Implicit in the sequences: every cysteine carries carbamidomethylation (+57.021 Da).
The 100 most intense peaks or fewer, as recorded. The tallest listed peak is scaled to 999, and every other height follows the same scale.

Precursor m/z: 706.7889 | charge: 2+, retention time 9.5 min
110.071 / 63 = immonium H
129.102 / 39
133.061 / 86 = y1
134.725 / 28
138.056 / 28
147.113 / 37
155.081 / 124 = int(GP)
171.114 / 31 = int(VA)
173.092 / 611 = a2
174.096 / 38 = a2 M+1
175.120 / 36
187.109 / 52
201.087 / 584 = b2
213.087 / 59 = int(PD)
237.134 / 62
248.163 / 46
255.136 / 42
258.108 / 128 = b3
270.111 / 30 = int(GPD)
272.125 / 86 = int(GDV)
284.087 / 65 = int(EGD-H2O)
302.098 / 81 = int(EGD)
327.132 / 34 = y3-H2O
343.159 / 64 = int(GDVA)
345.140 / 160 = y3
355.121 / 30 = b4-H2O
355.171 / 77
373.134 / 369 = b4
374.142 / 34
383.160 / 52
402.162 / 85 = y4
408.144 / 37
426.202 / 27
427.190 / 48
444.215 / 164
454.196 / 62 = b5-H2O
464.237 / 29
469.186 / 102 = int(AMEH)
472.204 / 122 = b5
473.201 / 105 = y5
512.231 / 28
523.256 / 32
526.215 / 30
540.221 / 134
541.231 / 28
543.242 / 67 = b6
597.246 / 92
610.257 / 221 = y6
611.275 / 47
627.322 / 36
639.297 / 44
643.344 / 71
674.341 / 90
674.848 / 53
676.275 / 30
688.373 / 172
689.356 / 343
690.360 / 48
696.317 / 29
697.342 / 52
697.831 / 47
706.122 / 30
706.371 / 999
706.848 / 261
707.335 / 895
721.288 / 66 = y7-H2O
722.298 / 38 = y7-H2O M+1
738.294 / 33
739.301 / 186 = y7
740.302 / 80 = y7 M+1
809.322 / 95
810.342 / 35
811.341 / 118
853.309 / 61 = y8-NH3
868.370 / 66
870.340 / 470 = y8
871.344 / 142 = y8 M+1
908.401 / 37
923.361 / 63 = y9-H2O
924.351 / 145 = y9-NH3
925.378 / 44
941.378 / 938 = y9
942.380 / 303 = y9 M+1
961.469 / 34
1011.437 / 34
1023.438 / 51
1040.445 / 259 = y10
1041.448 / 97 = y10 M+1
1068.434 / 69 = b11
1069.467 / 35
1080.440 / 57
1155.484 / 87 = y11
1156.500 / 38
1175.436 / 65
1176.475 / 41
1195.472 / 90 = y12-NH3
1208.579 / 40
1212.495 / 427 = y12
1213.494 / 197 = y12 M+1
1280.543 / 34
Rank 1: AEGDVAMEHAGPDN
Conf.: 99%
Modifications: none; Molecular formula: C56H85N17O24S; Calculated monoisotopic mass: 1411.5674 Da; Protein: Perilipin (plin3, A0A2U9C4X3); Taxon: Scophthalmus maximus; Measured neutral mass: 1411.563 Da; Order not shown by the fragments: A1-E2, P12-D13

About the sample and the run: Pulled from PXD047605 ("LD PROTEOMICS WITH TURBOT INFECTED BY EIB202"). Sample origin: Scophthalmus maximus. Sample details: material: liver lipid droplets; time: 48 hours post-injection; treatment: PBS injection (control). For digestion, trypsin was used. These are HCD spectra acquired on Q Exactive HF.